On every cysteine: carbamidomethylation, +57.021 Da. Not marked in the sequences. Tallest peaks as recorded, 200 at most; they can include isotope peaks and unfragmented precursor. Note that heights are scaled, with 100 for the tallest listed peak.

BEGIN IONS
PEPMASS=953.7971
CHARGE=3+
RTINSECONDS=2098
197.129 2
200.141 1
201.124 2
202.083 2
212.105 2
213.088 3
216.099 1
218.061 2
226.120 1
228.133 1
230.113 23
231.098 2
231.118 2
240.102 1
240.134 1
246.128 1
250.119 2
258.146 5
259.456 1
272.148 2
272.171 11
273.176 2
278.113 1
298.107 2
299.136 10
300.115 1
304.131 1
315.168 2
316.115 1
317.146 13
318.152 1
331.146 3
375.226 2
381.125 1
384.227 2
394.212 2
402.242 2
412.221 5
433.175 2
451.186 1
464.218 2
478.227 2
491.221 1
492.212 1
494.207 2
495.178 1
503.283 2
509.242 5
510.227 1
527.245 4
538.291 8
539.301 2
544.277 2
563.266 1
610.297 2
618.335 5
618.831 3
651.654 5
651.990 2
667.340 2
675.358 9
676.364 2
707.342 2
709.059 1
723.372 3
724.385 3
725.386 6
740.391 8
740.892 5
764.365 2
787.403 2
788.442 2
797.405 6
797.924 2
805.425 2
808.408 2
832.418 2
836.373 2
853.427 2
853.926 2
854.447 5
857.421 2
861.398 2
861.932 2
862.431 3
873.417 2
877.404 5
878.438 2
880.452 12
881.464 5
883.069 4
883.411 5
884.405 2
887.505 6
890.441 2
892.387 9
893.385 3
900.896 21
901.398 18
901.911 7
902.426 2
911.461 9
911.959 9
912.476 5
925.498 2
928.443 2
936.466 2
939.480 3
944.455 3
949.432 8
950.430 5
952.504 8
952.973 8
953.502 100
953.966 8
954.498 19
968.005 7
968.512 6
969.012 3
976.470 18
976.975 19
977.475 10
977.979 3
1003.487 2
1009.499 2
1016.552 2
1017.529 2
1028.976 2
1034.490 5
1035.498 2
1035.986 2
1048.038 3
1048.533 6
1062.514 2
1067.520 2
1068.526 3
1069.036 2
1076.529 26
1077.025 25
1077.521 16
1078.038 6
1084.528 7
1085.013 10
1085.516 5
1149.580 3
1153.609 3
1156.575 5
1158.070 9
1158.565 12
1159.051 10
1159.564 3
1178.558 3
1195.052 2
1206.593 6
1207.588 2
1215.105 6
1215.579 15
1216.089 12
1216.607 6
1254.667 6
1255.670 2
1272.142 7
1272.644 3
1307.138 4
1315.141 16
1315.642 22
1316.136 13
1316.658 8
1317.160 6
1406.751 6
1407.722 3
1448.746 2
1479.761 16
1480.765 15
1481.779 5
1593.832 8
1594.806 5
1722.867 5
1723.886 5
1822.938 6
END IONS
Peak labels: 375.226 y3, 538.291 y4, 675.358 y5, 788.442 y6, 887.505 y7, 1016.552 y8, 1153.609 y9, 1254.667 y10, 1479.761 y12, 740.391 y12++, 1593.832 y13, 797.405 y13++, 1722.867 y14, 861.932 y14++, 911.461 y15++, 968.005 y16++, 1048.038 y17++, 1076.529 y18++, 1158.070 y19++, 1215.105 y20++, 1315.141 y22++, 230.113 b2, 317.146 b3, 544.277 b5, 707.342 b6, 764.365 b7, 1035.986 b18++, 258.146 y2-H2O, 853.427 y14-NH3++, 1067.520 y18-H2O++, 1206.593 y20-NH3++, 212.105 b2-H2O, 213.088 b2-NH3, 299.136 b3-H2O, 412.221 b4-H2O, 527.245 b5-NH3, 201.124 SL internal, 216.099 QS internal, 218.061 GC internal, 226.120 PQ internal, 250.119 NY-CO internal, 278.113 NY internal, 315.168 SLN internal, 331.146 GCI internal, 381.125 YGC internal, 494.207 YGCI internal, 231.118 b2 iso1, 318.152 b3 iso1, 676.364 y5 iso1, 740.892 y12++ iso1, 853.926 y14-NH3++ iso1, 862.431 y14++ iso1, 911.959 y15++ iso1, 968.512 y16++ iso1, 969.012 y16++ iso2, 1048.533 y17++ iso1, 1077.025 y18++ iso1, 1077.521 y18++ iso2, 1158.565 y19++ iso1, 1255.670 y10 iso1, 1315.642 y22++ iso1, 1316.136 y22++ iso2, 1480.765 y12 iso1, 1481.779 y12 iso2
Sequences that fit:
1. TQSLNYGCIVENPQTHEVLHYVEK isolated at M+1 90%
Elemental formula: C125H192N34O41S
Cleavages seen: 19 of 23
From protein: Mannose-1-phosphate guanylyltransferase regulatory subunit alpha (GMPPA, Q96IJ6)
Stretches of unproven order: T1-Q2, P13-Q14, V22-K24

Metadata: Organism(s): Homo sapiens. Conditions of this sample: run type: fraction series; strain: MHCC97H; material: cells; health: hepatocellular carcinoma; method: Q Exactive, data-dependent LC-MS/MS; fraction: fraction 4. The spectra were recorded with HCD fragmentation.